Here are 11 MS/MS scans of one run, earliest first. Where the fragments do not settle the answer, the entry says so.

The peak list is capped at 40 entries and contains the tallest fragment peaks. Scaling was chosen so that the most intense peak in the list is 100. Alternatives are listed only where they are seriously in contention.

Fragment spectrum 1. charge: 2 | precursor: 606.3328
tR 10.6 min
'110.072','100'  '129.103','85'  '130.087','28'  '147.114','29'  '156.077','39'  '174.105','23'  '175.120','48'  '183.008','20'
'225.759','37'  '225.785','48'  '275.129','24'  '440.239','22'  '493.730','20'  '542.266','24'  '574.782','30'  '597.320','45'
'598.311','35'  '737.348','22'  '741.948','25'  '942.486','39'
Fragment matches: nothing assigned
Peptide candidates: unknown

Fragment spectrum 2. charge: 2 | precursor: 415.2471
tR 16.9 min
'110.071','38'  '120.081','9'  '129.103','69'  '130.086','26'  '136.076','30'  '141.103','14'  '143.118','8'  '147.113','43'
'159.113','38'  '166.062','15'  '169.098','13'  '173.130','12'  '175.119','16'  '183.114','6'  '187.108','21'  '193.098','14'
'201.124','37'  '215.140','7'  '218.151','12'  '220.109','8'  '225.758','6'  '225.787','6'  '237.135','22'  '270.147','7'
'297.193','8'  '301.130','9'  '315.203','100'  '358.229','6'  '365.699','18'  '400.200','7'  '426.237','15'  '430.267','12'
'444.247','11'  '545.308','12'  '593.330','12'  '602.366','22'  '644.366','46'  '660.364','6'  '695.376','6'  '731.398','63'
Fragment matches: nothing assigned
Peptide candidates: no reliable match

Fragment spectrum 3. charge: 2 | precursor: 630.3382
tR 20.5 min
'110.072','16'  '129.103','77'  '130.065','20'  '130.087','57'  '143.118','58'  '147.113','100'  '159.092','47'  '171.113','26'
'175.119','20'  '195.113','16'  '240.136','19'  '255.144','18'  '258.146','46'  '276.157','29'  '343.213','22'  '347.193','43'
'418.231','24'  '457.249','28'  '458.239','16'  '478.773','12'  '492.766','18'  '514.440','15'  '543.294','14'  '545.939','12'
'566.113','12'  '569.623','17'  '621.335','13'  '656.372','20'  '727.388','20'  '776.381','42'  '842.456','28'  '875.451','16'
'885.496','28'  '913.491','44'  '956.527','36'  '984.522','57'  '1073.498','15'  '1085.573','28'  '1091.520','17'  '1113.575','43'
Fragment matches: 147.113 y1 +K | 276.157 y2 +E | 347.193 y3 +A | 418.231 y4 +A | 543.294 b4 | 656.372 b5 +L | 842.456 b6 +W | 913.491 b7 +A | 457.249 b7^2 | 984.522 b8 +A | 492.766 b8^2 | 1113.575 b9 +E | 129.103 y1-H2O | 130.087 y1-NH3 | 258.146 y2-H2O | 885.496 a7 | 1085.573 a9 | 621.335 parent-H2O^2 | 159.092 imm(W)
Peptide candidates:
1) KREELWAAEK	probable, 90%
Modifications: none | Formula: C56H90N16O17 | Calculated mass: 1258.6670 Da | Order taken from the database: K1-E4

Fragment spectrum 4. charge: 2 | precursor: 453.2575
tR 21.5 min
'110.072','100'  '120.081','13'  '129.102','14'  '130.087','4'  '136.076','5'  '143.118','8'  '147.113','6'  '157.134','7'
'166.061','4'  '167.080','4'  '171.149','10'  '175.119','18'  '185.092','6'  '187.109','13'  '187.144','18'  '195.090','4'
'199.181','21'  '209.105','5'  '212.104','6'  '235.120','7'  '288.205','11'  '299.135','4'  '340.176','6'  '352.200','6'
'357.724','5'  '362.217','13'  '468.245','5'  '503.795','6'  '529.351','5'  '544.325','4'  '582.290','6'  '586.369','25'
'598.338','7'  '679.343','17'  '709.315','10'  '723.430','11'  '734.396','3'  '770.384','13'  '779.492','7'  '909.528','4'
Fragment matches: 147.113 y1 +K | 468.245 y4 +SYA | 582.290 y5 +N | 679.343 y6 +P | 340.176 y6^2 | 129.102 y1-H2O | 130.087 y1-NH3 | 199.181 a2 | 136.076 imm(Y)
Peptide candidates:
1) LIPNSYAK	probable, 90%
Modifications: none | Formula: C42H68N10O12 | Calculated mass: 904.5018 Da | Order taken from the database: S5-A7

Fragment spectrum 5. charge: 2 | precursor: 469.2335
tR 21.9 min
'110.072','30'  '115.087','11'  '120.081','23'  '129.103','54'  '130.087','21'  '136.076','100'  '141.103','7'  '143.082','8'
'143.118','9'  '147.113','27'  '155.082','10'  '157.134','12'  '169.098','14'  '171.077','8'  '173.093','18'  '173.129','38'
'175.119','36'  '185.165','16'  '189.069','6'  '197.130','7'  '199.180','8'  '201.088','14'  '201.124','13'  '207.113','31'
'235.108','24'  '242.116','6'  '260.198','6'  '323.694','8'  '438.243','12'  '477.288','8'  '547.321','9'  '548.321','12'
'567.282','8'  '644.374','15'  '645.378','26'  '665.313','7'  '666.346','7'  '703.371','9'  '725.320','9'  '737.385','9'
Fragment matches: 147.113 y1 +K | 567.282 y5 | 666.346 y6 +V | 737.385 y7 +A | 201.088 b2 +AE | 129.103 y1-H2O | 130.087 y1-NH3 | 201.124 y2-NH3 | 173.093 a2 | 120.081 imm(F)
Peptide candidates:
1) AEAVSDFAK	probable, 85%
2) something else	unlikely, 15%
Modifications: none | Formula: C41H64N10O15 | Calculated mass: 936.4553 Da | Order taken from the database: A1-E2, S5-A8

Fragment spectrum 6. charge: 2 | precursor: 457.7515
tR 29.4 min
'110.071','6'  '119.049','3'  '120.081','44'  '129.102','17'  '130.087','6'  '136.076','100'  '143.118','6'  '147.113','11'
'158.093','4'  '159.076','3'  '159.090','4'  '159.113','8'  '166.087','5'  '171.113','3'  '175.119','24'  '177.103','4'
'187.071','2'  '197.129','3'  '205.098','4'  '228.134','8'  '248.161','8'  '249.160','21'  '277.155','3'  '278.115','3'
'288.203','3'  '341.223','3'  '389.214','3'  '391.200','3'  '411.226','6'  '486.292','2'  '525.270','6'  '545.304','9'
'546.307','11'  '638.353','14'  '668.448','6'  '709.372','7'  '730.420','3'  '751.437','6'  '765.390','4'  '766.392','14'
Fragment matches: 147.113 y1 +K | 248.161 y2 +T | 411.226 y3 +Y | 525.270 y4 +N | 638.353 y5 +L | 751.437 y6 +L | 277.155 b2 +YL | 129.102 y1-H2O | 130.087 y1-NH3 | 249.160 a2 | 228.134 internal LN | 278.115 internal NY | 391.200 internal LNY | 136.076 imm(Y)
Peptide candidates:
1) YLLNYTK	confident, 98%
Modifications: none | Formula: C44H67N9O12 | Calculated mass: 913.4909 Da | Order taken from the database: none

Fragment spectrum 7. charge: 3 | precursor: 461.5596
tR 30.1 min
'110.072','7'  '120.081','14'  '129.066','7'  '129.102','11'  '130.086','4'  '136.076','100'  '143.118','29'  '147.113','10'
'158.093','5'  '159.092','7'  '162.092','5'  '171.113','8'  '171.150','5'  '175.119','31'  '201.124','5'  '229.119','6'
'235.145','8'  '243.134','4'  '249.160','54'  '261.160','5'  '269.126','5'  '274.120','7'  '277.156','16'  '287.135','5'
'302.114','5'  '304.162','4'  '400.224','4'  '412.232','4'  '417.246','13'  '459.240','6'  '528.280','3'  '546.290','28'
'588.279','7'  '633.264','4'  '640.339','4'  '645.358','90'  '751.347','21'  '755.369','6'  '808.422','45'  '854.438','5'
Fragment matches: 147.113 y1 +K | 412.232 y3 +HQ | 640.339 y5 +EV | 755.369 y6 +D | 854.438 y7 +V | 129.066 b2 +GA | 129.102 y1-H2O | 130.086 y1-NH3 | 110.072 imm(H) | 159.092 imm(W)
Peptide candidates:
1) GADWVVDEVHQK	probable, 90%
Modifications: none | Formula: C61H91N17O20 | Calculated mass: 1381.6626 Da | Order taken from the database: G1-A2, D3-V5, E8-V9, H10-Q11

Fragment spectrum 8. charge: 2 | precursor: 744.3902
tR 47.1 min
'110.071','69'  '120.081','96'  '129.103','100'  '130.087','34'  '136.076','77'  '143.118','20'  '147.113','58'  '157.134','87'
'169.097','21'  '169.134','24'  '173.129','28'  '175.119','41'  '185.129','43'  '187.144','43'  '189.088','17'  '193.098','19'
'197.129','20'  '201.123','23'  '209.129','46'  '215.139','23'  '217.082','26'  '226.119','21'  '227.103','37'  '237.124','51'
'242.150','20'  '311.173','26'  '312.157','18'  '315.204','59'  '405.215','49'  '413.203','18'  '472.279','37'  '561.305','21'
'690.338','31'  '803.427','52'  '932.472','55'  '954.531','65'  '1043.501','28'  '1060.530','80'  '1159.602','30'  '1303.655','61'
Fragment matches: nothing assigned
Peptide candidates: not identified

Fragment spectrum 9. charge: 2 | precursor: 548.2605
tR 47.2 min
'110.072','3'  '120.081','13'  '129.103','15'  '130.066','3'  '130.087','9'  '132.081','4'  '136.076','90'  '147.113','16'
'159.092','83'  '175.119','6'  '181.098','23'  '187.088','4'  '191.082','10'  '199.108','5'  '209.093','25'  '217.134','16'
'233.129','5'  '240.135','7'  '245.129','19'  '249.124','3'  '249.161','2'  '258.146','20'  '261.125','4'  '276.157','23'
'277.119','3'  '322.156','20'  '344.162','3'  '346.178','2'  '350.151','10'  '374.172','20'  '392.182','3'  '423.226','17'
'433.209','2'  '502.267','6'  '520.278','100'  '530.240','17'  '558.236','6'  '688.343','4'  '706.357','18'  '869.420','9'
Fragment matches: 147.113 y1 +K | 276.157 y2 +E | 423.226 y3 +F | 520.278 y4 +P | 706.357 y5 +W | 869.420 y6 +Y | 129.103 y1-H2O | 130.087 y1-NH3 | 258.146 y2-H2O | 502.267 y4-H2O | 688.343 y5-H2O | 209.093 b2-H2O | 558.236 b4-H2O | 199.108 a2 | 217.134 internal PF-CO | 233.129 internal PY-CO | 245.129 internal PF | 249.124 internal FE-CO | 261.125 internal PY | 277.119 internal FE | 322.156 internal YW-CO | 350.151 internal YW | 374.172 internal PFE | 120.081 imm(F) | 136.076 imm(Y) | 159.092 imm(W)
Peptide candidates:
1) EPYWPFEK	confident, 98%
Modifications: none | Formula: C55H70N10O14 | Calculated mass: 1094.5073 Da | Order taken from the database: E1-P2

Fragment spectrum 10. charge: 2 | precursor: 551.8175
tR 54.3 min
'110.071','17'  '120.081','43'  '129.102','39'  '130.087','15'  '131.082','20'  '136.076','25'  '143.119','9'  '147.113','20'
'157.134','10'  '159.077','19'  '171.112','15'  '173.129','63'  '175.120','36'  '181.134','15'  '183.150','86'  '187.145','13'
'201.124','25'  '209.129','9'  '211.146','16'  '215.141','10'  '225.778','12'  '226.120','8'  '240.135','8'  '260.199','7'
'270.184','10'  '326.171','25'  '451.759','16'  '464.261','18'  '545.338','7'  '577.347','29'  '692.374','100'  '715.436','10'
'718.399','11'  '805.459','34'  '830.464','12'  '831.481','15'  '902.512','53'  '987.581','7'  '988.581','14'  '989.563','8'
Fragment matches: 175.120 y1 +R | 464.261 y4 +AFA | 577.347 y5 +I | 692.374 y6 +D | 805.459 y7 +I | 902.512 y8 +P | 451.759 y8^2 | 201.124 b2 +SL | 173.129 a2 | 270.184 a3 | 183.150 internal LP-CO | 211.146 internal LP | 326.171 internal PID | 120.081 imm(F)
Peptide candidates:
1) SLPIDIAFAR	confident, 98%
Modifications: none | Formula: C51H83N13O14 | Calculated mass: 1101.6182 Da | Order taken from the database: S1-L2, A7-A9

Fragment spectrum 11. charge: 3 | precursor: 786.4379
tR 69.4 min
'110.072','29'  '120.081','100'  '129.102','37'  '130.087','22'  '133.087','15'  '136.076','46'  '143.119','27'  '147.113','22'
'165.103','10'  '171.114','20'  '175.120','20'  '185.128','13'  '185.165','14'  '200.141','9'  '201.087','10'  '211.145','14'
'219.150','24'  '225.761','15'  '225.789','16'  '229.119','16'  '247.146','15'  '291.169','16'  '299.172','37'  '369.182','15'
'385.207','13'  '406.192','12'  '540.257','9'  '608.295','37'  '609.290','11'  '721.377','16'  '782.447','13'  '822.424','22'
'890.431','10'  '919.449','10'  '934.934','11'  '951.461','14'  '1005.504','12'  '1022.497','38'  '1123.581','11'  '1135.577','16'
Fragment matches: 147.113 y1 +K | 291.169 y3 +GS | 406.192 y4 +D | 608.295 y6 +TT | 721.377 y7 +I | 822.424 y8 +T | 951.461 y9 +E | 1022.497 y10 +A | 1135.577 y11 +L | 171.114 b2 +GL | 299.172 b3 +Q | 782.447 b8 | 129.102 y1-H2O | 130.087 y1-NH3 | 143.119 a2 | 385.207 internal VGDL
Peptide candidates:
1) GLQVGDLVVLDILAETITTDGSK	probable, 90%
Modifications: none | Formula: C103H177N25O37 | Calculated mass: 2356.2737 Da | Order taken from the database: G1-L2, V4-V8, V9-I12, G21-S22

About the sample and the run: Taxon: Triticum aestivum. Conditions of this sample: material: protoplasts; genotype: transient expression of TaSGT1-GFP; treatment: bait TaSGT1-GFP; time: 16 h after transfection; extract: immunoprecipitation eluate. Proteins were proteolysed with trypsin. Fragmented by HCD.